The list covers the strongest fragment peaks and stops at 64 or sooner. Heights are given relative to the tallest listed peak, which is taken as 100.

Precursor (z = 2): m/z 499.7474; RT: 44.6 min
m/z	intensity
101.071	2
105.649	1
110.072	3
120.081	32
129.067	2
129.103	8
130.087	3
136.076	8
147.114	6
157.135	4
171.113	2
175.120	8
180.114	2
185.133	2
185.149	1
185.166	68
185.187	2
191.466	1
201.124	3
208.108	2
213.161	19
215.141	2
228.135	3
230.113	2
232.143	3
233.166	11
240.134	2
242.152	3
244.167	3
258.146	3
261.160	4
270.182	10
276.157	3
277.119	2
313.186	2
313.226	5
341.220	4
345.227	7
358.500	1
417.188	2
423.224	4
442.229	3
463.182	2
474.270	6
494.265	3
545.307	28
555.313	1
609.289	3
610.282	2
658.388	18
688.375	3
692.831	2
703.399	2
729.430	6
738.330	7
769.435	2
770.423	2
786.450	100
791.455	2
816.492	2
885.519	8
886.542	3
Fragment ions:
147.11,y1
276.16,y2
423.22,y3
494.27,y4
609.29,y5
738.33,y6
261.16,b2
129.10,y1-H2O
130.09,y1-NH3
258.15,y2-H2O
233.17,a2
120.08,imm(F)
Sequence: LFEDAFEK
Confidence: 95%
Elemental formula: C47H67N9O15
Precursor mass error: +4.6 ppm
Matched intensity: 19%
Bond coverage: 6 of 7
Protein: 2-oxoglutarate dehydrogenase, mitochondrial (KGD1, P20967)
Protein positions: 560-567
Observed mass: 997.480 Da
Stretches of unproven order: L1-F2

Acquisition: The sample is from Saccharomyces cerevisiae. Sample details: material: mitochondria; genotype: wild type; method: Orbitrap Exploris 480, DDA positive mode. Proteolytic enzyme: trypsin. Which fragmentation method? HCD.